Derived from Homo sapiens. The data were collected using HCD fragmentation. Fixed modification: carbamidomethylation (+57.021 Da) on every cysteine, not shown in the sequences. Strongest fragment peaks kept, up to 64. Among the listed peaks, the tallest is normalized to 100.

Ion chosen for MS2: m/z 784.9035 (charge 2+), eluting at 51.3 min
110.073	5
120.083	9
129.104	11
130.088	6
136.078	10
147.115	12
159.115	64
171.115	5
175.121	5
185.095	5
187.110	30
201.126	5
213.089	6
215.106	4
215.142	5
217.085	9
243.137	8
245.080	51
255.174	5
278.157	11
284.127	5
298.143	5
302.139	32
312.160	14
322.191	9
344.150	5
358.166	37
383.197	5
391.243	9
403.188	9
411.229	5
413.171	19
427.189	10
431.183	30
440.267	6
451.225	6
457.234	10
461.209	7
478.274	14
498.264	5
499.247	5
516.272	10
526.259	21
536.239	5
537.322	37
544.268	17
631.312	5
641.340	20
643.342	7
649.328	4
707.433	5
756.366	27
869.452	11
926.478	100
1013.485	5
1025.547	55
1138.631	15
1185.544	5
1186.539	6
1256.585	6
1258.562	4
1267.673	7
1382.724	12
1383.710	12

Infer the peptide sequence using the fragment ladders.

Precursor at m/z 784.9035 and 2+, hence neutral mass 1567.792 Da.

From a start of water plus a proton (19.018), the y ions read from the C-terminal end:
y1 147.115: +128.097 = K
y2 278.157: +131.042 = M
y3 391.243: +113.086 = L/I
y4 478.274: +87.031 = S
y5 641.340: +163.066 = Y
y6 756.366: +115.026 = D
y7 869.452: +113.086 = L/I
y8 926.478: +57.026 = G
y9 1025.547: +99.069 = V
y10 1138.631: +113.084 = L/I
y11 1267.673: +129.042 = E
MH+ minus the last y ion: 301.13 = an unread stretch

From the N-terminus, the b series, with one proton (1.007) as its origin:
b2 187.110: +186.103 = possibly S + V
b3 302.139: +115.029 = D
b4 431.183: +129.044 = E
b5 544.268: +113.085 = L/I
b6 643.342: +99.074 = V

Putting the steps together: [186.103 Da]DELVGLDYSLMK. This is not a full sequence. Leu and Ile weigh the same, so both are written L.

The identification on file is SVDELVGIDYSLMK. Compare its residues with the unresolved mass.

186.103 = SV (calculated 186.100)
Whole peptide: calculated 1567.780 Da, measured 1567.792.

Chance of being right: 0.99
Ions assigned:
y1-18 129.104
y1-17 130.088
Y immonium 136.078
y1 147.115
a2 159.115
internal GI 171.115
b2 187.110
internal SL 201.126
internal VD 215.106
internal EL-28 215.142
internal DE-28 217.085
internal EL 243.137
internal DE 245.080
y2 278.157
b3-18 284.127
b3 302.139
internal VDE 344.150
internal DEL 358.166
y3 391.243
a4 403.188
b4-18 413.171
b4 431.183
internal VDEL 457.234
y4 478.274
a5 516.272
b5-18 526.259
b5 544.268
y5 641.340
b6 643.342
y6 756.366
y7 869.452
y8 926.478
y9 1025.547
y10 1138.631
y11 1267.673